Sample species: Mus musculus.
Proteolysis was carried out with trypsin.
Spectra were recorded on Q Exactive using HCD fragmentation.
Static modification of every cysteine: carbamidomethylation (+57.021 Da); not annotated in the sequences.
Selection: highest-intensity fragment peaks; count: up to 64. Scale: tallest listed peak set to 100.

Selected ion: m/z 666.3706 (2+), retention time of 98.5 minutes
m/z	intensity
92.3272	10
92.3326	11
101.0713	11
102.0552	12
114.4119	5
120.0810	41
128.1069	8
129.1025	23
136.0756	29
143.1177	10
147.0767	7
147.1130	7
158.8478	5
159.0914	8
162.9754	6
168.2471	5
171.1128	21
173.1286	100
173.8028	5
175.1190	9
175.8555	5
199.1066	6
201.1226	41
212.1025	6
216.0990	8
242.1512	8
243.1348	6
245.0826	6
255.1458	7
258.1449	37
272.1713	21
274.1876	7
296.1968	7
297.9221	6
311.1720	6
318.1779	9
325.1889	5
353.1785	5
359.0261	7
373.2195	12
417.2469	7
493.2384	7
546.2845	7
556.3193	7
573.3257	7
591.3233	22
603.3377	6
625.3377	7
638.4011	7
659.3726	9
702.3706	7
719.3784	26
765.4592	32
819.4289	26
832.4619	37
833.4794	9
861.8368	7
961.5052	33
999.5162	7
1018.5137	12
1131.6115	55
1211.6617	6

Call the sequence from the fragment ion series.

In neutral form, the 2+ precursor at m/z 666.3706 has a mass of 1330.727 Da.

The y ions, taken from the C-terminus, build up from water plus a proton (19.018):
y1 175.1190: +156.1012 = R
y2 272.1713: +97.0523 = P
y3 373.2195: +101.0482 = T
y5 591.3233: +218.1038 = a gap that could be A + F
y6 719.3784: +128.0551 = Q
y7 832.4619: +113.0835 = L/I
y8 961.5052: +129.0433 = E
y10 1131.6115: +170.1063 = a gap that could be A + V, or G + L/I
MH+ exceeds the last y ion by 200.12, corresponding to a gap that could be L/I + S, or T + V

We read the b series from the N-terminus, starting from a proton (1.007):
b2 201.1226: +200.1153 = a gap that could be L/I + S, or T + V
b3 258.1449: +57.0223 = G

Given the precursor mass, the b ion at 258.1449 and the y ion at 961.5052 break bonds that are 113.09 apart: L/I

The steps fix {200.1153}GLELQ{218.1038}TPR, where a mass stands for residues that they leave open. L stands for leucine or isoleucine, which have the same mass.

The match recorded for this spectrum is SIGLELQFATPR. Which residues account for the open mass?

The gap of 200.1153 is SI, calculated 200.116.
The gap of 218.1038 is FA, calculated 218.106.
Whole peptide: calculated 1330.725 Da, measured 1330.727.

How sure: 99%
Peaks accounted for: 101.0713 imm(Q); 102.0552 imm(E); 120.0810 imm(F); 143.1177 internal IG-CO; 171.1128 internal IG; 173.1286 a2; 175.1190 y1; 199.1066 internal TP; 201.1226 b2; 242.1512 internal LQ; 243.1348 internal LE; 255.1458 y2-NH3; 258.1449 b3; 272.1713 y2; 373.2195 y3; 591.3233 y5; 719.3784 y6; 832.4619 y7; 961.5052 y8; 1131.6115 y10